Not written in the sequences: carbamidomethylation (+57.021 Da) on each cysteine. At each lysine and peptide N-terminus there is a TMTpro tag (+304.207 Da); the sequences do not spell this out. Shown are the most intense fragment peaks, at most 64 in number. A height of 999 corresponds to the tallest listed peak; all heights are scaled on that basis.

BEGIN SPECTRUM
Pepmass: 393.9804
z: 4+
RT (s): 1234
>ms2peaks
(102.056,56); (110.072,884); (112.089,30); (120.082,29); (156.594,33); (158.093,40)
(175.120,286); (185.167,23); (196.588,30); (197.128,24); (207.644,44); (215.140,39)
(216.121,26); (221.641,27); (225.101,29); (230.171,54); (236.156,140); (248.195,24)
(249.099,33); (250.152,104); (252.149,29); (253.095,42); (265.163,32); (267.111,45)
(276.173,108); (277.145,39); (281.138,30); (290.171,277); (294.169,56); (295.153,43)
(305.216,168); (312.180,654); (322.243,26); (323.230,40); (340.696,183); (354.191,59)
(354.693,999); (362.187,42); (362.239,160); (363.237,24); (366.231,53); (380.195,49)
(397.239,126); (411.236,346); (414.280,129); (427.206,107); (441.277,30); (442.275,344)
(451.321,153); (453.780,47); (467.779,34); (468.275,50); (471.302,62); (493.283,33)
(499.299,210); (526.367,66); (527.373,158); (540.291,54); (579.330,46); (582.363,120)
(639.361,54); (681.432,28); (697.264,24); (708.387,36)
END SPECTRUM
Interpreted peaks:
y1 +R: 175.120
y2 +H: 312.180
y2²⁺: 156.594
y3 +D: 427.206
y4 +I: 540.291
y5 +V: 639.361
b1 +H: 442.275
b1²⁺: 221.641
b2 +H: 579.330
b2²⁺: 290.171
b3²⁺ +E: 354.693
b4²⁺ +I: 411.236
b5²⁺ +I: 467.779
y1-NH3: 158.093
y2-H2O: 294.169
y2-NH3: 295.153
a1: 414.280
internal DH-CO: 225.101
internal HE-H2O: 249.099
internal DH: 253.095
internal HE: 267.111
internal HEI-H2O: 362.187
internal HEI: 380.195
internal HEII: 493.283
Imm-E: 102.056
Imm-H: 110.072
Imm-R-NH3: 112.089
cleaved tag: 305.216
Match: HHEIIVIDHR, very strong
Molecular formula: C64[13C]7H114N20[15N]2O18
Cleavages seen: 9 of 9
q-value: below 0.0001
Source protein: High affinity cAMP-specific and IBMX-insensitive 3',5'-cyclic phosphodiesterase 8B (Pde8b, E9Q4S1)
Precursor neutral mass: 1571.892 Da
Order taken from the database: none

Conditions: The material is from Mus musculus. The sample: material: medial prefrontal cortex. Digestion was done with trypsin. The data come from Orbitrap Fusion Lumos.